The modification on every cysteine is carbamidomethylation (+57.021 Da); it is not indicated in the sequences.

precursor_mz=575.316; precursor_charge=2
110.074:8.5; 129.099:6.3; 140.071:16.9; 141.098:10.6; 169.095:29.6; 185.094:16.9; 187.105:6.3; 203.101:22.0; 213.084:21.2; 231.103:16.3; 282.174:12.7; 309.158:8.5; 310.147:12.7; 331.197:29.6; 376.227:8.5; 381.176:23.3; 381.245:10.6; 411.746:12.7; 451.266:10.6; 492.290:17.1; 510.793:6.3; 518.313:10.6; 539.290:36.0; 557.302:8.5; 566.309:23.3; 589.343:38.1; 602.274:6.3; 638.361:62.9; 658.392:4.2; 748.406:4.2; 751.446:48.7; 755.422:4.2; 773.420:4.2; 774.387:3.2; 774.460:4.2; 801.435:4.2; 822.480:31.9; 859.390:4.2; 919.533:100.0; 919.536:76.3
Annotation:
| m/z | ion |
|---|---|
| 169.095 | int(PA) |
| 203.101 | a2 |
| 213.084 | b2-H2O |
| 331.197 | y3 |
| 376.227 | y7++ |
| 381.176 | b4-H2O |
| 411.746 | y8++ |
| 451.266 | y9-H2O++ |
| 510.793 | y10++ |
| 539.290 | y5 |
| 566.309 | prec-H2O++ |
| 589.343 | int(PAIVHA) |
| 638.361 | y6 |
| 748.406 | b7 |
| 751.446 | y7 |
| 801.435 | b8-H2O |
| 822.480 | y8 |
| 919.536 | y9 |
Likeliest peptide: ETPAIVHAPSK
Match probability: 99%
Chemical formula: C51H84N14O16
Monoisotopic mass: 1148.6190 Da
Intensity explained: 63%
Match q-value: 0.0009
Taxon: Cicer arietinum
Neutral mass: 1148.617 Da

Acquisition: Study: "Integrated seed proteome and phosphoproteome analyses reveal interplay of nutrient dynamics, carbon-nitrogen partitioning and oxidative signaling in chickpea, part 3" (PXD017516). The sample was sourced from Cicer arietinum. Recorded for this sample: material: seed; extract: TiO2 phosphopeptide enrichment. Proteolysis: trypsin. Instrument used: TripleTOF 6600.